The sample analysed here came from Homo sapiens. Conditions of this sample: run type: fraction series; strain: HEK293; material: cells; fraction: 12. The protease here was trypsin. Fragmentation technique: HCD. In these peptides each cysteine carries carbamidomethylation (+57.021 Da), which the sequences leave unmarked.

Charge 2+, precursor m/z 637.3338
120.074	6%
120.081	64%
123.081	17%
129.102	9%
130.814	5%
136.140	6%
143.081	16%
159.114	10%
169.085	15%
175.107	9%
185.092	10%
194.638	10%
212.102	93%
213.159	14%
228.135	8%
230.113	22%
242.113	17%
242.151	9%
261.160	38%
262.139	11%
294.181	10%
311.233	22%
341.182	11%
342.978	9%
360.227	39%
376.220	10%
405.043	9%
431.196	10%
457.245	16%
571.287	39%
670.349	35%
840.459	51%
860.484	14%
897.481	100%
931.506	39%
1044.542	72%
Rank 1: [Carbamyl]-SVFGGLVNYFK, 99%
PTMs: carbamylation on the N-terminus | Molecular formula: C61H88N14O16 | Monoisotopic mass: 1272.6503 Da | Matched intensity: 61% | Backbone bonds with an ion: 7 of 10 | Protein match: Synaptosomal-associated protein 29 (SNAP29, O95721) | Location: 114-124 | Measured neutral mass: 1272.653 Da
Ion assignments: 897.48 -> y8, 212.10 -> b2-H2O, 1044.54 -> y9, 120.08 -> imm(F), 840.46 -> y7, 571.29 -> y4, 670.35 -> y5, 230.11 -> b2, 457.25 -> y3, 213.16 -> int LV, 294.18 -> y2, 129.10 -> y1-H2O, 228.14 -> int GGL